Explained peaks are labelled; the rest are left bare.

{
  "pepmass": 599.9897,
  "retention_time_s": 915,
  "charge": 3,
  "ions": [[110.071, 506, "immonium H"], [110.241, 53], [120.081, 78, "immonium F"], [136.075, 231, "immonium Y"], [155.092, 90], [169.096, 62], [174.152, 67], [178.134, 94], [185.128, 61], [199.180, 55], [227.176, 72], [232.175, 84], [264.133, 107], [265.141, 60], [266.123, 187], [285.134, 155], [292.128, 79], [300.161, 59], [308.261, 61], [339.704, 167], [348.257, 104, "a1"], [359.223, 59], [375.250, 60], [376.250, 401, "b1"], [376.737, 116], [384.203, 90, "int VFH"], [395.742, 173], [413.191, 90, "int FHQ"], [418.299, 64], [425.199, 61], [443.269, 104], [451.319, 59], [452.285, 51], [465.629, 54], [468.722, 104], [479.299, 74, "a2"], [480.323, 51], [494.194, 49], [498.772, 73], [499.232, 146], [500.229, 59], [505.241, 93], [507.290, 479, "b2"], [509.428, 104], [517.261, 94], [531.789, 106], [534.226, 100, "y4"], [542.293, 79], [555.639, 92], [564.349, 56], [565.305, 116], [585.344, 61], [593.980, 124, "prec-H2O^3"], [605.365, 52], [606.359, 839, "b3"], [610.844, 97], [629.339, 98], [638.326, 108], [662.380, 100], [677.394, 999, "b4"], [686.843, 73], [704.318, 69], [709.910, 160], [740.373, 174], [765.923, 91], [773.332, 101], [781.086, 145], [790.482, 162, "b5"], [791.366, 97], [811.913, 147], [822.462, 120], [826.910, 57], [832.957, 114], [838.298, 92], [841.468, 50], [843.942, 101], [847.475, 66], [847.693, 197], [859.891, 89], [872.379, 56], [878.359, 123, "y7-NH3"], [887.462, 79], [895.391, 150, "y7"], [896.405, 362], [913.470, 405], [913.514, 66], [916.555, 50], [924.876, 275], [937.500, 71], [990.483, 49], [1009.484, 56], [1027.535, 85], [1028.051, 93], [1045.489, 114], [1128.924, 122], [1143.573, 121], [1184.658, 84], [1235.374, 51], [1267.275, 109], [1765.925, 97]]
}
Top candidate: (tmtpro)-AMVALIDVFHQYS
Conf.: near certain, 99%
Calculated monoisotopic mass: 1796.9456 Da; Mass error: +0.9 ppm; Intensity explained: 35%; Bond coverage: 7 of 12; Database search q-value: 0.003; From protein: Protein S100-B (S100B, P04271); Protein positions: 7-19; Peptide ends: one end was not made by the enzyme; Residues the ladder does not order: D7-F9, H10-S13

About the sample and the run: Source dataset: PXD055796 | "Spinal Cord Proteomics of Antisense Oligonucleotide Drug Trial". Species of origin: Homo sapiens. Peptides were generated by digestion with trypsin. Instrument: Orbitrap Astral, HCD.